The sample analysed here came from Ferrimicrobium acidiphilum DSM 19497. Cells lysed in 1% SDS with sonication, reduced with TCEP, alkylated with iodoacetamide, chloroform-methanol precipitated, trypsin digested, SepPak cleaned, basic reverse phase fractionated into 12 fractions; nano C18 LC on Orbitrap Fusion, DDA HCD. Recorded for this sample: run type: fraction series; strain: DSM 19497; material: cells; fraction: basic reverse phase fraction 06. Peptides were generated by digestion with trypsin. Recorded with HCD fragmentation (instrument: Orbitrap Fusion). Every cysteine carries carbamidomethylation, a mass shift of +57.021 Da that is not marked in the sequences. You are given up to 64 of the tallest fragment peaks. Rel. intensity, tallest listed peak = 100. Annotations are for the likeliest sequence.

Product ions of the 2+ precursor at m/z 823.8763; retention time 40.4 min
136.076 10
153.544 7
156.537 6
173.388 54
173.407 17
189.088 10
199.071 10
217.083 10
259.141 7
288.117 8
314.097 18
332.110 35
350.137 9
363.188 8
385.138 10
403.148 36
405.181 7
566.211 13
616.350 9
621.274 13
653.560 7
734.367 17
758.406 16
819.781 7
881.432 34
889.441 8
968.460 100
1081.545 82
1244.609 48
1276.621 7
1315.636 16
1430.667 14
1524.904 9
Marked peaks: 136.08 (Imm-Y), 189.09 (a2), 199.07 (b2-H2O), 217.08 (b2), 288.12 (TDA internal), 314.10 (b3-H2O), 332.11 (b3), 350.14 (DAY internal), 363.19 (y3), 385.14 (b4-H2O), 403.15 (b4), 566.21 (b5), 621.27 (y5), 881.43 (y7), 968.46 (y8), 1081.55 (y9), 1244.61 (y10), 1315.64 (y11), 1430.67 (y12)
Suggested sequence: DTDAYLSFLEESEK
Certainty: 99%
Alternative assignments: none found
Molecular formula: C72H107N15O29 | Calculated mass: 1645.7359 Da | Explained intensity: 73% | Backbone bonds with an ion: 8 of 13 | From protein: Threonine--tRNA ligase (thrZ, A0A0D8FXE8) | Position in protein: 226-239 | Taxon: Ferrimicrobium acidiphilum | Observed mass: 1645.738 Da | Stretches of unproven order: D1-T2, F8-L9, S12-K14